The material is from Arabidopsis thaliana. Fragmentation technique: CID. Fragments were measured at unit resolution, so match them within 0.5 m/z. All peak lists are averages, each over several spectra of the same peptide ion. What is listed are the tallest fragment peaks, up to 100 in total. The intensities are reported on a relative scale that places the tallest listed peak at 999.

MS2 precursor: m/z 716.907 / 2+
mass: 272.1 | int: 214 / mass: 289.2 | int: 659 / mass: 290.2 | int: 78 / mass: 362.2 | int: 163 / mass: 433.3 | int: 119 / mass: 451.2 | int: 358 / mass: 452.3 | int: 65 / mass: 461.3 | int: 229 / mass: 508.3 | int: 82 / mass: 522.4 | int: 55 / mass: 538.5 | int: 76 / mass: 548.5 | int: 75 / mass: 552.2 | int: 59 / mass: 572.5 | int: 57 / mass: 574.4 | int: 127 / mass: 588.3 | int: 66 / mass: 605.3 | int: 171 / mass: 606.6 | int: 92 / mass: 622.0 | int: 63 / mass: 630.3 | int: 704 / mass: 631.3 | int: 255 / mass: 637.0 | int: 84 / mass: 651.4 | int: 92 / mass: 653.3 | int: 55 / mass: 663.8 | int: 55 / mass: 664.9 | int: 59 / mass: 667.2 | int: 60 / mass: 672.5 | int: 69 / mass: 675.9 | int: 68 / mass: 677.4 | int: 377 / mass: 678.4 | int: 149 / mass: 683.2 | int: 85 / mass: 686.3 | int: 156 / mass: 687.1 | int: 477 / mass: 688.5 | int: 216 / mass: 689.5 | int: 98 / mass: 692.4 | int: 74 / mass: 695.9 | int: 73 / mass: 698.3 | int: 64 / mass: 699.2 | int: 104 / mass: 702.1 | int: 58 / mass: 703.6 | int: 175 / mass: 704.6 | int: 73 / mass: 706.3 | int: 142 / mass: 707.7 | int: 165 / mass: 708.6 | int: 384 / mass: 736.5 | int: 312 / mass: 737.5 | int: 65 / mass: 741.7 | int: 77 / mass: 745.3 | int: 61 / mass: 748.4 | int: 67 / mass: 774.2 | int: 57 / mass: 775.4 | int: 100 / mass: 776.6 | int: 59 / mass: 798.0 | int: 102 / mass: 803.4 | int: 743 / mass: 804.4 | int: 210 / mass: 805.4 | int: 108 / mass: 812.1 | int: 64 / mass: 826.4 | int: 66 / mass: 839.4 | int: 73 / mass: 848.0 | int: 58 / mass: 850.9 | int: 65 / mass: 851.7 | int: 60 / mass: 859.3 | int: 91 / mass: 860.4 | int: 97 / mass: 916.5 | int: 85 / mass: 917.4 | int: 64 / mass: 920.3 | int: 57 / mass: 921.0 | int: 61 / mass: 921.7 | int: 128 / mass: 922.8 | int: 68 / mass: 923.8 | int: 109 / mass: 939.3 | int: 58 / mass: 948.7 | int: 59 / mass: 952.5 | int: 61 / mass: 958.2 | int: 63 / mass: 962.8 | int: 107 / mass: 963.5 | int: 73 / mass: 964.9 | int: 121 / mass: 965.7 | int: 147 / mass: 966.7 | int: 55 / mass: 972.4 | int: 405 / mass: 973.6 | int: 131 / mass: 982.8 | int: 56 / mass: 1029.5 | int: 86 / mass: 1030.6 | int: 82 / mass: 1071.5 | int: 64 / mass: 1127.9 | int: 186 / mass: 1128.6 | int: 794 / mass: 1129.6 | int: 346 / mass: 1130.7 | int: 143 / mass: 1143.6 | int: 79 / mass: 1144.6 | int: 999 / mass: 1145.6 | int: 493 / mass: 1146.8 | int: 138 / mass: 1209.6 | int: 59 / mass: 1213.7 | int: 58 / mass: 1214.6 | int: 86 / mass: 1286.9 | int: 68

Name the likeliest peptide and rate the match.
[iTRAQ8plex]-GVLNDLLDNR, firm

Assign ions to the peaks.
y2-17 (272.1); y2 (289.2); b1 (362.2); a2 (433.3); b2 (461.3); b3 (574.4); y5 (630.3); y5 isotope (631.3); b4 (688.5); b4 isotope (689.5); y6 (745.3); b5 (803.4); b5 isotope (804.4); y7 (859.3); b6 (916.5); y8 (972.4); y8 isotope (973.6); b7 (1029.5); y9 (1071.5); b8 (1144.6); b8 isotope (1145.6)

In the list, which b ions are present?
b1, b2, b3, b4, b5, b6, b7 and b8.

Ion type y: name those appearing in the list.
y2, y5, y6, y7, y8 and y9.

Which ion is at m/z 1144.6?
The identity of the m/z 1144.6 peak is b8: the first 8 residues (GVLNDLLD), charge 1+.